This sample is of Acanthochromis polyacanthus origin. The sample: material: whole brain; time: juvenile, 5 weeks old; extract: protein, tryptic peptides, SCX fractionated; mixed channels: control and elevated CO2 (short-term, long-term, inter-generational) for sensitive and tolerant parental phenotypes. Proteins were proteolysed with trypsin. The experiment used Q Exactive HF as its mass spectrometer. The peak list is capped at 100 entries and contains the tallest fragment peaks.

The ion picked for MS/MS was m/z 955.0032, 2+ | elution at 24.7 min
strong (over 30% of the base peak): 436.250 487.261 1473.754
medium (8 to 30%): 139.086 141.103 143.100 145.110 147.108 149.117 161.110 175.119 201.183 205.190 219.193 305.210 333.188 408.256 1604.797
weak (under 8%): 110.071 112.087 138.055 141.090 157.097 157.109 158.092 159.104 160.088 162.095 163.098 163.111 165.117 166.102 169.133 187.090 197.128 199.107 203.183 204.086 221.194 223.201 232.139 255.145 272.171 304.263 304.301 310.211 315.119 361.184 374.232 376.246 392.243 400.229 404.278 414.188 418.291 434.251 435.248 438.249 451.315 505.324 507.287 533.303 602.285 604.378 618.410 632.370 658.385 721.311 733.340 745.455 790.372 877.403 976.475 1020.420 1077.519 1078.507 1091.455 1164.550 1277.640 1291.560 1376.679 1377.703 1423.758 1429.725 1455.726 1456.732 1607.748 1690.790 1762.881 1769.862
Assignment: (itraq8)-MPVLSTVSSTDSQPR
Certainty: 99%
Mods: an iTRAQ 8-plex tag on the N-terminus
Precursor mass error: -0.6 ppm
Intensity explained: 51%
Protein's organism: Acanthochromis polyacanthus
Annotation:
b1 436.250
y14 1473.754
y4 487.261
cleaved tag 305.210
a1 408.256
y1 175.119
y11 1164.550
y2 272.171
y8 877.403
internal PV-CO 169.133
y2-NH3 255.145
b3 632.370
internal PV 197.128
y12 1277.640
y10 1077.519
imm. R-NH3 112.087
y7 790.372
y9 976.475
y14-NH3 1456.732
y14-H2O 1455.726
internal PVL 310.211
y13 1376.679
b4 745.455
y1-NH3 158.092
b2 533.303
a3 604.378
y5 602.285
y3 400.229
y1-H2O 157.109